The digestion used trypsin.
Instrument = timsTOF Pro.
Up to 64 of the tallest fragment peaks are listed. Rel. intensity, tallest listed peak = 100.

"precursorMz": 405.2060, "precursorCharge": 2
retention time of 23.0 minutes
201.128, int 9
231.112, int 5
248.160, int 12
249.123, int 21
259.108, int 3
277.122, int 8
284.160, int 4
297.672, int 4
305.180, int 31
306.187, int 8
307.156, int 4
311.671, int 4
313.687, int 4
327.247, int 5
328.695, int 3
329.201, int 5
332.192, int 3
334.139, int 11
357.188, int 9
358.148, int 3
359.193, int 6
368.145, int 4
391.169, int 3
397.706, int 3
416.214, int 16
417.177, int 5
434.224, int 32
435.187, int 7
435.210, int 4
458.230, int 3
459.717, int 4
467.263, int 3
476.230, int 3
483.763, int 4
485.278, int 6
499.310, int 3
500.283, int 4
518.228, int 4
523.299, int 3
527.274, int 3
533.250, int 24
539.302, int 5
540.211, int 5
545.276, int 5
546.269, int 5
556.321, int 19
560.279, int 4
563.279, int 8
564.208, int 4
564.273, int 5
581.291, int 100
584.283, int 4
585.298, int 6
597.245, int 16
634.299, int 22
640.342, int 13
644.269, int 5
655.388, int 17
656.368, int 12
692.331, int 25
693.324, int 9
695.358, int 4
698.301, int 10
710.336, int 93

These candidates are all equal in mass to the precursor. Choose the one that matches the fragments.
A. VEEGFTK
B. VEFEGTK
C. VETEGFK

B; VEFEGTK.

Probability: 0.99
Peaks accounted for: {"y2": 248.160, "y3": 305.180, "internal FEG": 334.139, "y4-H2O": 416.214, "y4": 434.224, "internal FEGT": 435.187, "y5-H2O": 563.279, "y5": 581.291, "y6-H2O": 692.331, "y6": 710.336}